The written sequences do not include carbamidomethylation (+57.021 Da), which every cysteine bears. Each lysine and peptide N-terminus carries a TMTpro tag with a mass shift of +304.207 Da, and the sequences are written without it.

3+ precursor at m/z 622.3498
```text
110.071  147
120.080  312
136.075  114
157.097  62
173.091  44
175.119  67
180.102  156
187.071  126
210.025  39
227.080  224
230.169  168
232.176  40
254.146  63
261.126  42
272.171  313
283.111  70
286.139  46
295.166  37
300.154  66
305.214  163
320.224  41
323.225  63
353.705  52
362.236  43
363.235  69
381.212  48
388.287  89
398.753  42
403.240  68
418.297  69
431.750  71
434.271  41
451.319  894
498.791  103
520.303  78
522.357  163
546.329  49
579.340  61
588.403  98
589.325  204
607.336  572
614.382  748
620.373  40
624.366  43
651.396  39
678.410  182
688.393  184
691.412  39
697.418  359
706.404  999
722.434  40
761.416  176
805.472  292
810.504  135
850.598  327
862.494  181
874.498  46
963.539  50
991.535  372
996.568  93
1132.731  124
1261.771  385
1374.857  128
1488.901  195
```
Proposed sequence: GTGSVVGELM[Oxidation]YK, near certain
Modified residues: oxidation on M10
Elemental formula: C70[13C]14H139N15[15N]4O25S
Precursor mass error: +0.8 ppm
Matched intensity: 61%
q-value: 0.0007
From protein: Electrogenic aspartate/glutamate antiporter SLC25A12, mitochondrial (Slc25a12, F1LX07)
Observed mass: 1864.028 Da
Order not fixed by the main ion series: T2-G3
Peaks accounted for: 136.075: Imm-Y, 157.097: int. VG, 187.071: int. GE, 261.126: int. LM[Oxidation], 286.139: int. VGE, 300.154: int. GEL, 305.214: intact tag, 362.236: b1+, 381.212: y3++, 451.319: y1+, 520.303: b3+, 579.340: a4+, 589.325: b4-H2O+, 607.336: b4+, 614.382: y2+, 678.410: a5+, 688.393: b5-H2O+, 697.418: y3-CH4SO+, 706.404: b5+, 761.416: y3+, 805.472: b6+, 810.504: y4-CH4SO+, 862.494: b7+, 874.498: y4+, 963.539: a8+, 991.535: b8+, 996.568: y6-CH4SO+

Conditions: Organism(s): Rattus norvegicus. Sample conditions: material: primary neurons. Proteins were digested with trypsin. MS instrument: Orbitrap Exploris 480. Peaks come from MaxQuant's processed lists, in which most multiply charged fragments are given as 1+.